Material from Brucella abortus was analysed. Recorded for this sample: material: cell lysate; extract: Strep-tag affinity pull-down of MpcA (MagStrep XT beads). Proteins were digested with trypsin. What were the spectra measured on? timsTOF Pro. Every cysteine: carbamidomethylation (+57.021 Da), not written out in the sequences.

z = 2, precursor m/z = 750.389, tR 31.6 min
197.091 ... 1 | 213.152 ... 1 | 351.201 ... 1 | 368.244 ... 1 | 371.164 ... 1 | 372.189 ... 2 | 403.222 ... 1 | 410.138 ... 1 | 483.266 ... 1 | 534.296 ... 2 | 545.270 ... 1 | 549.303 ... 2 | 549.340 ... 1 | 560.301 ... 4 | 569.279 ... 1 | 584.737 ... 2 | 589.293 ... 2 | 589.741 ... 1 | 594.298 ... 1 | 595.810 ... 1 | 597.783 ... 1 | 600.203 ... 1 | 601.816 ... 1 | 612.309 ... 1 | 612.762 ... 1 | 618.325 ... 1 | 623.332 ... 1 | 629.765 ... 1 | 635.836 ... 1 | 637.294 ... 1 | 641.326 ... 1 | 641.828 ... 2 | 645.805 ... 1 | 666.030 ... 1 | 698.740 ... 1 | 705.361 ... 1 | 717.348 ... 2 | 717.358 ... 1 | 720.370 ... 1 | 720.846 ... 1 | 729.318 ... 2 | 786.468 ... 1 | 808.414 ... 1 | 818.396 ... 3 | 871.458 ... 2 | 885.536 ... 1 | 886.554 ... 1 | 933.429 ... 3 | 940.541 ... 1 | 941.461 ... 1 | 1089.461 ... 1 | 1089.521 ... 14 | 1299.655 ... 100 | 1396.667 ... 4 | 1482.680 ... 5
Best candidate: TVPLGVDTQADLDR
Confidence in the match: 0.99
Next best: n/a
Share of listed intensity explained: 67%
Bonds covered: 7 of 13
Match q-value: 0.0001
Protein match: 3-deoxy-manno-octulosonate cytidylyltransferase (kdsB, Q57FX6)
Location: 227-240
Organism: Brucella abortus
Stretches of unproven order: T1-V2, G5-V6, A10-R14
Annotated peaks: 589.293 = y5; 717.348 = y6 +Q; 818.396 = y7 +T; 933.429 = y8 +D; 1089.521 = y10 +GV; 545.270 = y10++; 601.816 = y11++ +L; 1299.655 = y12 +P; 641.326 = y12-H2O++; 641.828 = y12-NH3++; 549.340 = b6-H2O